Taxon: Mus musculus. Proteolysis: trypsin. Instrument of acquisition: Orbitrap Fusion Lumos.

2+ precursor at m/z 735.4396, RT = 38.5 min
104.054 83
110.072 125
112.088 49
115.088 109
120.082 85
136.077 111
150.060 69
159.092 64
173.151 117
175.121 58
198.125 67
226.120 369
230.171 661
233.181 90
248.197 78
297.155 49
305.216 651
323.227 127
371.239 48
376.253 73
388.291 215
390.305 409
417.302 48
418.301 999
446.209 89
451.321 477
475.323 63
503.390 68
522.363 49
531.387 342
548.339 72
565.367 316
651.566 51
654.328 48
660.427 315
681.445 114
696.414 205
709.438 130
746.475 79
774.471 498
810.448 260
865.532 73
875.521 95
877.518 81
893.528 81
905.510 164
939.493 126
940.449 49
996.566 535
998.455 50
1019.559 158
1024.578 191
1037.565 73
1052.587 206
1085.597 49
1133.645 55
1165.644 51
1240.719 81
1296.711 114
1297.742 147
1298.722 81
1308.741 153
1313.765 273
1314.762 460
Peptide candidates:
#1 [TMTpro]-LLENMNK[TMTpro] (99%)
Chemical formula: C52[13C]14H114N12[15N]4O18S
Share of listed intensity explained: 49%
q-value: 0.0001
Species: Mus musculus
Residues whose order the peaks leave open: none
Matched peaks:
  451.321 y1
  565.367 y2
  696.414 y3
  810.448 y4
  939.493 y5
  1052.587 y6
  418.301 b1
  531.387 b2
  660.427 b3
  774.471 b4
  905.510 b5
  1019.559 b6
  548.339 y2-NH3
  390.305 a1
  503.390 a2
  746.475 a4
  877.518 a5
  104.054 M immonium
  305.216 tag ion